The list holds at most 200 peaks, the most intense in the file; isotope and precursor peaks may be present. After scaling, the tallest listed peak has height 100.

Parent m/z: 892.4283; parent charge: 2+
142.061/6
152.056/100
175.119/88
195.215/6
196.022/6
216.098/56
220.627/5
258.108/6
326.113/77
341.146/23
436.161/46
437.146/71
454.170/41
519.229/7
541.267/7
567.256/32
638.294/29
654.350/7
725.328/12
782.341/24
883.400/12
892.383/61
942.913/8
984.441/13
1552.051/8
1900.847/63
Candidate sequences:
#1 LSQETIQTTGSAIQC[Trioxidation]R - 0.90
Mods: trioxidation on C15 | Molecular formula: C70H122N22O30S | Calculated monoisotopic mass: 1782.8418 Da | Share of listed intensity explained: 64% | Cleavages seen: 9 of 15 | Neutral mass: 1782.842 Da | Residues whose order the peaks leave open: L1-Q7
Annotated peaks: 175.119 y1, 216.098 int(SQ), 258.108 int(QE), 326.113 y2, 436.161 y3-18, 437.146 y3-17, 454.170 y3, 541.267 b5-18, 567.256 y4, 638.294 y5, 654.350 b6-18, 725.328 y6, 782.341 y7, 883.400 y8, 984.441 y9

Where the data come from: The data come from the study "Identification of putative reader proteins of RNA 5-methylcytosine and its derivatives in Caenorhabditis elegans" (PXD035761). Taxon: Caenorhabditis elegans. Recorded for this sample: material: whole worm lysate, RNA bait pulldown; time: gravid adult; medium: NGM plates with E. coli HB101. Enzyme: trypsin. MS/MS acquired on Q Exactive. Fragment m/z values are singly charged equivalents where a charge could be assigned, and as recorded otherwise.